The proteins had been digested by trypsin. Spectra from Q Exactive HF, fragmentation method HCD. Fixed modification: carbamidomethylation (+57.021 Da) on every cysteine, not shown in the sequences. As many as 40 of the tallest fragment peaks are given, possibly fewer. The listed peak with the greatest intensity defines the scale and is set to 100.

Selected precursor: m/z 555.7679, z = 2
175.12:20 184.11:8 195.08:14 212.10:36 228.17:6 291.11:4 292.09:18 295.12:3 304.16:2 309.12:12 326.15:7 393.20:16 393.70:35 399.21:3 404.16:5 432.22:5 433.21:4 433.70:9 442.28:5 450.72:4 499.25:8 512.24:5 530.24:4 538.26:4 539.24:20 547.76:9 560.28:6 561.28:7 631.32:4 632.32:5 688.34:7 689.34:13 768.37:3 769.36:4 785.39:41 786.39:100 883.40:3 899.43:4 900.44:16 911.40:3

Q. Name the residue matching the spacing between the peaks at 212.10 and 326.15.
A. Spacing 114.05 -> asparagine (N), residue mass 114.04.

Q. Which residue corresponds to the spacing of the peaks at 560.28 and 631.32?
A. Subtraction gives 71.04, which matches the residue mass of alanine (A) (71.04).

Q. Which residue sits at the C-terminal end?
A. Arginine, symbol R.

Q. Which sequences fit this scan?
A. NPNPGAQQER (almost certain)

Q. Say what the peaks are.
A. y1 at 175.12 | y2 at 304.16 | y3 at 432.22 | y4 at 560.28 | y5 at 631.32 | y6 at 688.34 | y7 at 785.39 | y7++ at 393.20 | y8 at 899.43 | b2 at 212.10 | b3 at 326.15 | b2-NH3 at 195.08 | b3-NH3 at 309.12 | a2 at 184.11

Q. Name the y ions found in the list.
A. y1, y2, y3, y4, y5, y6, y7 and y8.

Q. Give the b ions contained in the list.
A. b2 and b3.